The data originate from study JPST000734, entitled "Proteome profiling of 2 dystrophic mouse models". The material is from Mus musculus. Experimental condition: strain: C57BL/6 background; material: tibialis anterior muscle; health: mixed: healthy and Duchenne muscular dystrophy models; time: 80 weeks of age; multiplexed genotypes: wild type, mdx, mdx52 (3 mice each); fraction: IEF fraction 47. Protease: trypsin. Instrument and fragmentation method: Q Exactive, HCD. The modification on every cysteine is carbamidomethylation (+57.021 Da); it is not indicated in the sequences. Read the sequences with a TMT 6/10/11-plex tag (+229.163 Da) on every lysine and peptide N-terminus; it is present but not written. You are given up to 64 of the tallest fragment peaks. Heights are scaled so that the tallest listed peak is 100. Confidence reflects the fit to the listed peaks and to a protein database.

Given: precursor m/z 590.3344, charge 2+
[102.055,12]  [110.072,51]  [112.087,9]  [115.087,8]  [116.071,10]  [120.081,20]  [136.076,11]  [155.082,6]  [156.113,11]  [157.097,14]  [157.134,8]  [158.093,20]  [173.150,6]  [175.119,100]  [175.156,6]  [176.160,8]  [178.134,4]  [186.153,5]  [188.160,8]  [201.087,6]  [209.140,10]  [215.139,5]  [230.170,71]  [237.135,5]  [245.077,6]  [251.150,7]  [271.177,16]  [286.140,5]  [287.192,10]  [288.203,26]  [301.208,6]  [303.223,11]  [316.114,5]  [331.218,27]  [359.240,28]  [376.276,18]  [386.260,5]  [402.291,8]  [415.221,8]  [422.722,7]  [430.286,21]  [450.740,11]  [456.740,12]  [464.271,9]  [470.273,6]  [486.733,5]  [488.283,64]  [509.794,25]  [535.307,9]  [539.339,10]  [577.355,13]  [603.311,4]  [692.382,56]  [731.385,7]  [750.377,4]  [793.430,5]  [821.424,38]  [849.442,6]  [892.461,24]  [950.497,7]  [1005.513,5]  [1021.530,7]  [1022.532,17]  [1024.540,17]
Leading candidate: TVFDEAIR
Reliability: 0.99
Mods: only the fixed ones; Molecular formula: C50[13C]4H87N12[15N]O16; Theoretical neutral mass: 1178.6498 Da; Precursor mass error: +3.7 ppm; Backbone bonds with an ion: 7 of 7; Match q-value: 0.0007; Precursor neutral mass: 1178.654 Da
Interpreted peaks:
175.119 y1
288.203 y2
359.240 y3
488.283 y4
603.311 y5
750.377 y6
849.442 y7
331.218 b1
430.286 b2
577.355 b3
692.382 b4
821.424 b5
892.461 b6
158.093 y1-NH3
271.177 y2-NH3
470.273 y4-H2O
303.223 a1
402.291 a2
793.430 a5
201.087 int EA
245.077 int DE
316.114 int DEA
102.055 immonium E
112.087 immonium R-NH3
120.081 immonium F
230.170 cleaved tag